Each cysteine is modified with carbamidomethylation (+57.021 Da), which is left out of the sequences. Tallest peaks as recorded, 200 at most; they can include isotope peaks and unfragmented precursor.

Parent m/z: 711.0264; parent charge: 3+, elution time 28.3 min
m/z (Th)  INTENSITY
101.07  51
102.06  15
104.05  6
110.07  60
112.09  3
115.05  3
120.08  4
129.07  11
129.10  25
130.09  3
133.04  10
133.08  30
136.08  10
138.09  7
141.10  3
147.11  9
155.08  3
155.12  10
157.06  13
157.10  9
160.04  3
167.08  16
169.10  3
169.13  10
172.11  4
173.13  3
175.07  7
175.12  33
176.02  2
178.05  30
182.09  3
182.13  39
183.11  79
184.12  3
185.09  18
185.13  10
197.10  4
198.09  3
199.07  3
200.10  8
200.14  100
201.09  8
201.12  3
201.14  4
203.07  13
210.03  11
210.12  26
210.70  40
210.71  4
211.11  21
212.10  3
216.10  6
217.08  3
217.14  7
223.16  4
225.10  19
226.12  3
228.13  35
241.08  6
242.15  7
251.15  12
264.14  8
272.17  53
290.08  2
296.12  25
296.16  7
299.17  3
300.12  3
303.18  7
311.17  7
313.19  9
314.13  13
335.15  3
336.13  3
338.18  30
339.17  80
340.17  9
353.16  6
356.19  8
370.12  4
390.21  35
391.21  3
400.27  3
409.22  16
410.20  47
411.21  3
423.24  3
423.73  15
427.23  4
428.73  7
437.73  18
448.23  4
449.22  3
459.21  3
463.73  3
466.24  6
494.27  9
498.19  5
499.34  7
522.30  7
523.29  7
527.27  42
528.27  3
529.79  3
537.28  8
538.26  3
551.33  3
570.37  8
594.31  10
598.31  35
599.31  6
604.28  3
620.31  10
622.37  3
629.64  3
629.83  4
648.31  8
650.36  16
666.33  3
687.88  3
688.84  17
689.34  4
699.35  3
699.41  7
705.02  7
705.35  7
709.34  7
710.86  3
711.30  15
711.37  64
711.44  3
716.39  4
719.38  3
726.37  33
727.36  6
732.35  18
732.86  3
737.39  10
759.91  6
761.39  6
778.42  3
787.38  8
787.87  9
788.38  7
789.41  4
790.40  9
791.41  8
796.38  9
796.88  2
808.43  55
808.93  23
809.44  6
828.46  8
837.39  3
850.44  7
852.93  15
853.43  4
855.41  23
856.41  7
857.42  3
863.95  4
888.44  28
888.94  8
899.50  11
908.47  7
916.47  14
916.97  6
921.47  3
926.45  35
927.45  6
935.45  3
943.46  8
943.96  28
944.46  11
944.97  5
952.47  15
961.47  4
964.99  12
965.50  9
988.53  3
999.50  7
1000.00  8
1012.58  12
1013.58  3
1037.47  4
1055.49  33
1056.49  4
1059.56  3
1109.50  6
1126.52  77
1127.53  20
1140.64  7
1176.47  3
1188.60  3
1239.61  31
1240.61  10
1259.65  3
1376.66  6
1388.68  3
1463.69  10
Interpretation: QVQALQSHLAEAEQAHSQR (prob. 99%)
Formula: C88H143N31O31 | Calculated mass: 2130.0566 Da | Precursor mass error: +0.3 ppm | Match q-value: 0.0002 | Precursor neutral mass: 2130.057 Da | Residues whose order the peaks leave open: Q1-V2
Peak identities: 101.07 (a1); 102.06 (imm. E); 110.07 (imm. H); 112.09 (imm. R-NH3); 172.11 (QA-CO internal); 175.12 (y1); 185.13 (AL internal); 197.10 (SH-CO internal); 198.09 (QS-H2O internal); 200.10 (QA internal); 200.14 (a2); 201.09 (AE internal); 201.14 (a2 iso1); 210.12 (b2-H2O); 211.11 (b2-NH3); 216.10 (QS internal); 223.16 (HL-CO internal); 225.10 (SH internal); 228.13 (b2); 242.15 (LQ internal); 251.15 (HL internal); 264.14 (y4 2+); 299.17 (VQA internal); 303.18 (y2); 313.19 (QAL internal); 335.15 (QSH-H2O internal); 338.18 (b3-H2O); 339.17 (b3-NH3); 340.17 (b3-NH3 iso1); 353.16 (QSH internal); 356.19 (b3); 390.21 (y3); 391.21 (y3 iso1); 409.22 (b4-H2O); 410.20 (b4-NH3); 411.21 (b4-NH3 iso1); 427.23 (b4); 437.73 (b8-H2O 2+); 463.73 (y8 2+); 466.24 (LQSH internal); 494.27 (b9-H2O 2+); 522.30 (b5-H2O); 523.29 (b5-NH3); 527.27 (y4); 528.27 (y4 iso1); 529.79 (b10-H2O 2+); 594.31 (b11-H2O 2+); 598.31 (y5); 599.31 (y5 iso1); 620.31 (y11 2+); 629.83 (b12-H2O 2+); 650.36 (b6-H2O); 688.84 (y12 2+); 689.34 (y12 2+ iso1); 705.02 (precursor-H2O 3+); 705.35 (precursor-H2O 3+ iso1); 709.34 (y6-NH3); 726.37 (y6); 727.36 (y6 iso1); 732.35 (y13 2+); 732.86 (y13 2+ iso1); 737.39 (b7-H2O); 787.38 (y14-H2O 2+); 787.87 (y14-NH3 2+); 788.38 (y14-NH3 2+ iso1); 796.38 (y14 2+); 796.88 (y14 2+ iso1); 837.39 (y7-H2O); 852.93 (y15 2+); 853.43 (y15 2+ iso1); 855.41 (y7); 856.41 (y7 iso1); 857.42 (y7 iso2); 888.44 (y16 2+); 888.94 (y16 2+ iso1); 926.45 (y8); 927.45 (y8 iso1); 943.46 (y17-H2O 2+); 943.96 (y17-NH3 2+); 944.46 (y17-NH3 2+ iso1); 944.97 (y17-NH3 2+ iso2); 952.47 (y17 2+); 1037.47 (y9-H2O); 1055.49 (y9); 1056.49 (y9 iso1); 1059.56 (b10-NH3); 1109.50 (y10-NH3); 1126.52 (y10); 1127.53 (y10 iso1); 1188.60 (b11-NH3); 1239.61 (y11); 1240.61 (y11 iso1); 1259.65 (b12-NH3); 1376.66 (y12); 1388.68 (b13-NH3); 1463.69 (y13)

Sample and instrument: The biological material was derived from Macrostomum lignano. Footprint, tail tissue or PNA pull-down proteins reduced (DTT), alkylated (iodoacetamide), digested with trypsin, chymotrypsin, V8, LysC or LysN, ZipTip C18 cleanup; nano-HPLC C18 column coupled to Q Exactive. Conditions of this sample: strain: DV1; material: tail tissue; extract: deglycosylated. Digestion was done with trypsin. Tandem mass spectra were obtained on Q Exactive by means of HCD fragmentation.